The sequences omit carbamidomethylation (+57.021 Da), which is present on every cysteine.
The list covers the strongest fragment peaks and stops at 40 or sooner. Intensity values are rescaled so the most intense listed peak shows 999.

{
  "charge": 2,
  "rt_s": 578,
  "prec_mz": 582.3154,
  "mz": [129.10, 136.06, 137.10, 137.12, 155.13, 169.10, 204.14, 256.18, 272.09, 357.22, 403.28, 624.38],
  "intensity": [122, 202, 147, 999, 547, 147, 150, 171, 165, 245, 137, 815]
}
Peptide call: K(+8.01)TGNVSSEPTK(+8.01) (0.50)
Matched peaks: y1 (155.13); y2 (256.18); y1-H2O (137.12)

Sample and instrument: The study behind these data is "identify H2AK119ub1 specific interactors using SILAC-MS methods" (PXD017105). Sample species: Homo sapiens. Sample details: strain: HEK293T; material: nuclear extract pull-down; extract: mononucleosome pull-down, in-gel digest; bait: H2AK119ub1 mononucleosome and unmodified H2A mononucleosome mixed. The sample was digested using trypsin. MS/MS on Q Exactive, fragmentation by HCD.